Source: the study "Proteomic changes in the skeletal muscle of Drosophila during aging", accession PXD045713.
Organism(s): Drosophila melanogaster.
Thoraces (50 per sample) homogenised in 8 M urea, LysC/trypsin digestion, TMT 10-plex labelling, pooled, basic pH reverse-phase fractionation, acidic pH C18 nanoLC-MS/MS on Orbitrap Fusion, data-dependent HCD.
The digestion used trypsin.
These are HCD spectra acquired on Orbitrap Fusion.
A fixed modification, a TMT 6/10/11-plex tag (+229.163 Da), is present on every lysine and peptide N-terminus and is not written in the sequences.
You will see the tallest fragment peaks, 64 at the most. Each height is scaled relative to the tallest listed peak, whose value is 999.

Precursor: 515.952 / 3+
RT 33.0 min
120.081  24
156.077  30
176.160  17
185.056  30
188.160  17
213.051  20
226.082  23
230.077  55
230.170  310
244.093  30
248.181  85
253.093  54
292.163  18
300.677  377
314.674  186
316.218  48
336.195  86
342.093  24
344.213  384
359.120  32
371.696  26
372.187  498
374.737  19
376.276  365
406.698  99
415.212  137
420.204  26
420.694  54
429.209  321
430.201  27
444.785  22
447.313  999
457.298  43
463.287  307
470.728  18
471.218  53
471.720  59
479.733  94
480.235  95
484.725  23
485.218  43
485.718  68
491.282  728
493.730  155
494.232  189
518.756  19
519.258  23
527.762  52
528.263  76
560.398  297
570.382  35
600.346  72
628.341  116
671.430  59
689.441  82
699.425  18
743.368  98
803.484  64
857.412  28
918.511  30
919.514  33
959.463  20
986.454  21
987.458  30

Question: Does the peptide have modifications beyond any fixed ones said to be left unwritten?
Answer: No, there is none to report.

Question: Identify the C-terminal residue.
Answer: The residue is lysine (K).

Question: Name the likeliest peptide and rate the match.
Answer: {"NFHDNEIAK": "almost certain"}

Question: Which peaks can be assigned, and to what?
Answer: 120.081: immonium F, 226.082: int NE-H2O, 230.077: int DN, 230.170: cleaved tag, 244.093: int NE, 253.093: int HD, 314.674: b3²⁺, 316.218: a1, 344.213: b1, 359.120: int DNE, 372.187: b4²⁺, 376.276: y1, 420.204: b5-H2O²⁺, 420.694: b5-NH3²⁺, 429.209: b5²⁺, 447.313: y2, 463.287: a2, 484.725: b6-H2O²⁺, 485.218: b6-NH3²⁺, 491.282: b2, 493.730: b6²⁺, 494.232: b6²⁺ M+1, 560.398: y3, 600.346: a3, 628.341: b3, 671.430: y4-H2O, 689.441: y4, 743.368: b4, 803.484: y5, 857.412: b5, 918.511: y6, 919.514: y6 M+1, 986.454: b6

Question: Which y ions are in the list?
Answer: y1, y2, y3, y4, y5 and y6.

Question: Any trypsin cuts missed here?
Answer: Missed sites: 0.